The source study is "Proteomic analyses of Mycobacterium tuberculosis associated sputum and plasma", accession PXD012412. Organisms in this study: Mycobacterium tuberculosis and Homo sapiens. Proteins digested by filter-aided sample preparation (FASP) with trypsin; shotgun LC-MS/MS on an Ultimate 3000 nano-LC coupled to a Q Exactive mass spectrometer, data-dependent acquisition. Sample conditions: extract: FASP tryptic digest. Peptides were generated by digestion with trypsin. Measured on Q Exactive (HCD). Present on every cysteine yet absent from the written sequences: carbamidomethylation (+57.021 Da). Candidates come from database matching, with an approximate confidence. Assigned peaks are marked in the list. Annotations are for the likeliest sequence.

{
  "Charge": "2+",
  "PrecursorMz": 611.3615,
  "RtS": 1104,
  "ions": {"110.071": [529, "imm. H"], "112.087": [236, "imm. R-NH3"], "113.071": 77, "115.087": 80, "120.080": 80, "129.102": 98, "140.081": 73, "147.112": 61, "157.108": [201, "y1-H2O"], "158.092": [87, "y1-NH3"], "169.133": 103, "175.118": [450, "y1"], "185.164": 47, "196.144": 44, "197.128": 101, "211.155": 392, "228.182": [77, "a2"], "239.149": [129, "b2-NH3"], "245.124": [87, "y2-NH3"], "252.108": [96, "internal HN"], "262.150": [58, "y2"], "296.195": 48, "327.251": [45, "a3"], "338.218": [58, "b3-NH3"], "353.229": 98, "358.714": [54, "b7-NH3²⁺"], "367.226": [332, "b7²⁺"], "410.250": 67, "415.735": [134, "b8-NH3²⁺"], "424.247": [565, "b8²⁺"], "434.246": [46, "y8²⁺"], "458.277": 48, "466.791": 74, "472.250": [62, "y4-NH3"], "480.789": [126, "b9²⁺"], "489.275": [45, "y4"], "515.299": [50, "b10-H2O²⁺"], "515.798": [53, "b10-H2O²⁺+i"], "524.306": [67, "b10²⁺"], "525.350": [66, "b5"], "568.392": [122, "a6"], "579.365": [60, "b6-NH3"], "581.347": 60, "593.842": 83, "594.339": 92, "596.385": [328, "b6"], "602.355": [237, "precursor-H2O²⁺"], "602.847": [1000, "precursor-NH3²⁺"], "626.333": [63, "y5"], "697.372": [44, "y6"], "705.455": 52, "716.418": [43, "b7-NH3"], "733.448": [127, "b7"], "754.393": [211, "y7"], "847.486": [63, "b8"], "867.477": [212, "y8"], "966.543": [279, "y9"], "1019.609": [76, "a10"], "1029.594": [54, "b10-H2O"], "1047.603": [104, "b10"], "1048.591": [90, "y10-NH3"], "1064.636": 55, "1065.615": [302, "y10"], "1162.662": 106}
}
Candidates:
* RVVLGAHNLSR - 99%
PTMs: none | Theoretical neutral mass: 1220.7102 Da | Explained intensity: 78% | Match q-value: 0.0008 | Protein match: Neutrophil elastase (ELANE, P08246) | Taxon: Homo sapiens | Precursor neutral mass: 1220.708 Da | Cleavage: one end was not made by the enzyme | Order taken from the database: none